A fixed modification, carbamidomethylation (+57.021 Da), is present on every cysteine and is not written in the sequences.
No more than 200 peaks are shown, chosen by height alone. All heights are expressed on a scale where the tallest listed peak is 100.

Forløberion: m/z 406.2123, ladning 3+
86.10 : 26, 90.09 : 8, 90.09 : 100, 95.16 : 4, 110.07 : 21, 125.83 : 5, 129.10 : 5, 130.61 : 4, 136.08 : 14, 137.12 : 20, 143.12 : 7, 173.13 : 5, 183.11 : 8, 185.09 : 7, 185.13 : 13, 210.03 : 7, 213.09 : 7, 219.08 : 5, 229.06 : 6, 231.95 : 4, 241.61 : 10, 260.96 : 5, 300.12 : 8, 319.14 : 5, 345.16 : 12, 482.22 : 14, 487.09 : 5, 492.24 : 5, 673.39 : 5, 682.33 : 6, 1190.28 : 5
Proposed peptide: K[+8.0142]PDSVSLHCR[+10.0083]
Estimated confidence: confident, 99%
Modifications: a heavy SILAC label on K1 and a heavy SILAC label on R10 | Error: +0.1 ppm | Explained intensity: 32% | Cleavages seen: 5 of 9 | Taxon: Homo sapiens | Neutral mass: 1215.615 Da | Order taken from the database: K1-P2, D3-V5, S6-L7
Assignments: [(86.10, "L/I immonium"), (110.07, "H immonium"), (185.13, "y1"), (241.61, "y3 2+"), (300.12, "int PDS"), (345.16, "y2"), (482.22, "y3"), (492.24, "y8 2+"), (682.33, "y5")]

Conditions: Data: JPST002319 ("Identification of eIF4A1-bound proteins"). organism=Homo sapiens. Recorded for this sample: strain: HEK293; material: cells; extract: streptavidin pulldown; silac mix: light naive cells vs heavy SBP-tagged eIF4A1-expressing cells. Protein digestion was performed with trypsin. Acquisition instrument: Q Exactive.